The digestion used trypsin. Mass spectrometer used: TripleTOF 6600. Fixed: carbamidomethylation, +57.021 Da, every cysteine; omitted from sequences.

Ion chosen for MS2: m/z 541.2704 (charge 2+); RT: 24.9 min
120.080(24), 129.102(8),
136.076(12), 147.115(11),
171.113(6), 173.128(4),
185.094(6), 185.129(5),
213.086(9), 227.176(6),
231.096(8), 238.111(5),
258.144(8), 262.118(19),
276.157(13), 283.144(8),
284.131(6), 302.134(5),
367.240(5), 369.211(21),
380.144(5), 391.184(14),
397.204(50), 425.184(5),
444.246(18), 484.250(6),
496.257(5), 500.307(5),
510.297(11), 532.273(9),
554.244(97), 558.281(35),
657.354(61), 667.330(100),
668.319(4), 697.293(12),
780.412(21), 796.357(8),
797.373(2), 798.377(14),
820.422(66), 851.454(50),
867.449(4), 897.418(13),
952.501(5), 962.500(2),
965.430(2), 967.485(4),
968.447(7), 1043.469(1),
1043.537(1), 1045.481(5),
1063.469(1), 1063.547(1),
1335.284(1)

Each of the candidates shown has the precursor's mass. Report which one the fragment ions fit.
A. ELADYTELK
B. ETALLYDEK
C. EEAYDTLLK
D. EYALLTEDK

Select B (ETALLYDEK). Counting the matched b and y ions gives 2 for A, 10 for B, 2 for C and 4 for D.

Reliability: probable
Fragment assignments:
y1-H2O 129.102
Y immonium 136.076
y1 147.115
int AL 185.129
b2-H2O 213.086
int LL 227.176
b2 231.096
y2-H2O 258.144
y2 276.157
b3 302.134
y3 391.184
b4-H2O 397.204
b5-H2O 510.297
prec-H2O(2+) 532.273
y4 554.244
y5 667.330
y6 780.412
y7 851.454
y8 952.501
Probably co-isolated: GGFYVNPEAK, 2+, precursor 541.27. Ions: b3 262.118, b4 425.184, y4 444.246, y6 657.354, y7 820.422, y8 967.485